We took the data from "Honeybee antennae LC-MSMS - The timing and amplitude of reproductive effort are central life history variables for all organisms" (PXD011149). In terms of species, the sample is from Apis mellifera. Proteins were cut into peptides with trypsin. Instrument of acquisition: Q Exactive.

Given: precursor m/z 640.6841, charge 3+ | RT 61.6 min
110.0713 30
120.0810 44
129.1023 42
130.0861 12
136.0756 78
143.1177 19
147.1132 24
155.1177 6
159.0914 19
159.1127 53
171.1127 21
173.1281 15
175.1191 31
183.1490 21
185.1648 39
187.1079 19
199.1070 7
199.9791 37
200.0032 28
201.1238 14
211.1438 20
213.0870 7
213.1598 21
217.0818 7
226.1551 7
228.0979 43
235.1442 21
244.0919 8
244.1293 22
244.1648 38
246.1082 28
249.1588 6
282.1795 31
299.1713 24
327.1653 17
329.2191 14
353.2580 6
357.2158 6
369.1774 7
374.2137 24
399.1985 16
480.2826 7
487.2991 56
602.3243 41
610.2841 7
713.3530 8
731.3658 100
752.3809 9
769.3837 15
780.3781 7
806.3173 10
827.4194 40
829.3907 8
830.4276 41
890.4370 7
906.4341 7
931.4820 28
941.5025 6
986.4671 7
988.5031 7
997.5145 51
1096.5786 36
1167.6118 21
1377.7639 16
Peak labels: y1 at 147.1132, y8 at 827.4194, y10 at 997.5145, y11 at 1096.5786, y12 at 1167.6118, y14 at 1377.7639, b3 at 246.1082, y1-H2O at 129.1023, y1-NH3 at 130.0861, y2-NH3 at 201.1238, b3-H2O at 228.0979, b4-H2O at 327.1653, int. PLA at 282.1795, int. GLGA at 299.1713, int. PTPLA at 480.2826, imm H at 110.0713
Suggested sequence: SGTVPTPLAVGLGAAC[Carbamidomethyl]HIAK
Probability correct: 0.90
Mods: carbamidomethylation on C16
Formula: C84H142N24O25S
Theoretical neutral mass: 1919.0299 Da
Intensity explained: 30%
Backbone bonds with an ion: 7 of 19
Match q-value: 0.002
Protein: cysteine desulfurase (410039, A0A7M7R4D9)
Position in protein: 284-303
Observed mass: 1919.030 Da